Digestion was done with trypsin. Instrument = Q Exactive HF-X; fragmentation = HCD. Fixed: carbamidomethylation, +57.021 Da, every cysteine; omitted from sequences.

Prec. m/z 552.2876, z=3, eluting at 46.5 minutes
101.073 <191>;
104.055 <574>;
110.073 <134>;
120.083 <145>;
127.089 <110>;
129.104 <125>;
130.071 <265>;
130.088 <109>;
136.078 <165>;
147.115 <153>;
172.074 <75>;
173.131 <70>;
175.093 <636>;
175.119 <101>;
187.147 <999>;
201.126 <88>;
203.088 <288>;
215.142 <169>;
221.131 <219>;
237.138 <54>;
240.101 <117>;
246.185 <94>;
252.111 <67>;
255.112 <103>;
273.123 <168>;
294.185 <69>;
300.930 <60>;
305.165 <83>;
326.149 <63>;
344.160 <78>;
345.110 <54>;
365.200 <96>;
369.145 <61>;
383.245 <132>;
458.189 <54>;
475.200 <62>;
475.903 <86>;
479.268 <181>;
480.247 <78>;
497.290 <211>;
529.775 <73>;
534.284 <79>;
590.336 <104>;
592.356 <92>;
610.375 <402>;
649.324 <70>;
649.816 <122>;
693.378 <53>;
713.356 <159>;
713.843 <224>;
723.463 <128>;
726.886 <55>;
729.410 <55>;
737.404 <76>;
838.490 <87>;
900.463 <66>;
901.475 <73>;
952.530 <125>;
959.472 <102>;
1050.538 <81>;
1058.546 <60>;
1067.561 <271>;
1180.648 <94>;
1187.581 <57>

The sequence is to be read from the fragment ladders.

Precursor: m/z 552.2876; charge: 3+; neutral mass: 1653.841 Da.

y ions: C-terminus first, starting mass water plus a proton (19.018):
y1 147.115: +128.097 = K
y2 246.185: +99.070 = V
y3 383.245: +137.060 = H
y4 497.290: +114.045 = N
y5 610.375: +113.085 = L/I
y6 723.463: +113.088 = L/I
y7 838.490: +115.027 = D
y8 952.530: +114.040 = N
y9 1067.561: +115.031 = D
y10 1180.648: +113.087 = L/I
Mass difference, last y ion to MH+: 474.20 = residues left unassigned

b ions in order from the N-terminus, measured from a proton (1.007):
b2 203.088: +202.081 = tentatively A + M, or T + T, order unknown
b ion 475.200: +272.112 = residues left unassigned

So far the sequence reads <202.081><272.112>LDNDLLNHVK, with masses in place of the unread parts. Leu and Ile weigh the same, so both are written L.

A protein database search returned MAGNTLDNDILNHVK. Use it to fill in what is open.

Gap 202.081 -> MA (202.078)
Gap 272.112 -> GNT (272.112)
Whole peptide: calculated 1653.814 Da, measured 1653.841.

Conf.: 0.99
Marked peaks: 104.055 is M immonium | 110.073 is H immonium | 129.104 is y1-H2O | 130.088 is y1-NH3 | 147.115 is y1 | 172.074 is internal GN | 175.093 is a2 | 187.147 is internal TL-CO | 203.088 is b2 | 215.142 is internal TL | 237.138 is internal HV | 246.185 is y2 | 252.111 is internal NH | 255.112 is internal GNT-H2O | 273.123 is internal GNT | 344.160 is internal AGNT | 345.110 is internal DND | 365.200 is internal LNH | 383.245 is y3 | 475.200 is b5 | 497.290 is y4 | 534.284 is y9++ | 610.375 is y5 | 723.463 is y6 | 726.886 is y13++ | 838.490 is y7 | 952.530 is y8 | 1050.538 is y9-NH3 | 1067.561 is y9 | 1180.648 is y10